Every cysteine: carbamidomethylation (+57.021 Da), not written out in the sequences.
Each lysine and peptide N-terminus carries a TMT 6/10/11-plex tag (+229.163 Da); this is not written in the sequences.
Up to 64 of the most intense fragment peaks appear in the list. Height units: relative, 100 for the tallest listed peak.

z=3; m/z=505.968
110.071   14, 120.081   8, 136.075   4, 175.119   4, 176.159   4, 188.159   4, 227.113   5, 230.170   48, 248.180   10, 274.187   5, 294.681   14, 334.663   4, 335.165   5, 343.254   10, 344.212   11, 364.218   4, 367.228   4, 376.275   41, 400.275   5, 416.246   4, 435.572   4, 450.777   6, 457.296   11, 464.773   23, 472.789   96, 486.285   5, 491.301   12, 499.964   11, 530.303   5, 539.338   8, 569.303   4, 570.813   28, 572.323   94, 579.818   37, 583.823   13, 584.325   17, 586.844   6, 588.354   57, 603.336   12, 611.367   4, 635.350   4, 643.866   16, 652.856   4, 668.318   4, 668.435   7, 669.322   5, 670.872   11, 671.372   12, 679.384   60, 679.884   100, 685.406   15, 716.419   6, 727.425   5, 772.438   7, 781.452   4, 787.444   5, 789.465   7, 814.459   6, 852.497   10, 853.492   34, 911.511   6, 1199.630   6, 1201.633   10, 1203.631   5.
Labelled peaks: y1 +K 376.28 | y2 +D 491.30 | y3 +P 588.35 | y3^2+ 294.68 | y5^2+ +SR 416.25 | y6^2+ +I 472.79 | y7^2+ +D 530.30 | y8^2+ +L 586.84 | b1 +N 344.21 | b2 +L 457.30 | b3 +D 572.32 | b4 +I 685.41 | b5 +S 772.44 | b6^2+ +R 464.77 | b8^2+ +PD 570.81 | y4-17 727.43 | y4-17^2+ 364.22 | y5-17 814.46 | b6-17 911.51 | precursor-18^3+ 499.96 | tag ion 230.17
Sequence: NLDISRPDK
Assignment confidence: confident
Modified residues: only the fixed ones; Monoisotopic mass: 1514.8822 Da; Explained intensity: 50%; Backbone bonds with an ion: 8 of 8; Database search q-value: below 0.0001; From protein: Dolichyl-diphosphooligosaccharide--protein glycosyltransferase subunit STT3A (STT3A, A0ABI7XW83); Organism: Felis catus; Stretches of unproven order: none

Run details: The specimen is from Felis catus. The sample: material: kidney cortex. The protein sample was treated with trypsin for digestion. What were the spectra measured on? Orbitrap Fusion Lumos.